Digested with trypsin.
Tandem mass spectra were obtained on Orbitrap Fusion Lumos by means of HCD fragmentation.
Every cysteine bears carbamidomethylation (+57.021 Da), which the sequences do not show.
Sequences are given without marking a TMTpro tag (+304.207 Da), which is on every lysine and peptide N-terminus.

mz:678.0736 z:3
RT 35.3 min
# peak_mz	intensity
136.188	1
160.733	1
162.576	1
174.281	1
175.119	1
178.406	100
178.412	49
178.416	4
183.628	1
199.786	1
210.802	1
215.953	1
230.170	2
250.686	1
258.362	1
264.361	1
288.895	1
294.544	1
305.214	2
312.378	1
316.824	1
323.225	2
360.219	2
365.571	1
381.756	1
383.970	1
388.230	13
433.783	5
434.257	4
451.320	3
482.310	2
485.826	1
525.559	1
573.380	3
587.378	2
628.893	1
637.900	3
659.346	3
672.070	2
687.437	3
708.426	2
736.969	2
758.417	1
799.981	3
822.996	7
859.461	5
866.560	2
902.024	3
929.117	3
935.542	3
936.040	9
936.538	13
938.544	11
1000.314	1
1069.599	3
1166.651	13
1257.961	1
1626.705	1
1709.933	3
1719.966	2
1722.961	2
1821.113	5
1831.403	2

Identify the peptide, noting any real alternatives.
- EKPPITVVGDVGGR | 99%

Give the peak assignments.
y(1) 175.119
tag ion 305.214
y(4) 388.230
b(2)^2 433.783
b(1) 434.257
b(3)^2 482.310
b(5)^2 587.378
b(6)-H2O^2 628.893
b(6)^2 637.900
y(7) 659.346
precursor-H2O^3 672.070
b(7)^2 687.437
b(8)^2 736.969
y(8) 758.417
y(13)^2 799.981
b(10)^2 822.996
y(9) 859.461
b(2) 866.560
y(11) 1069.599
y(12) 1166.651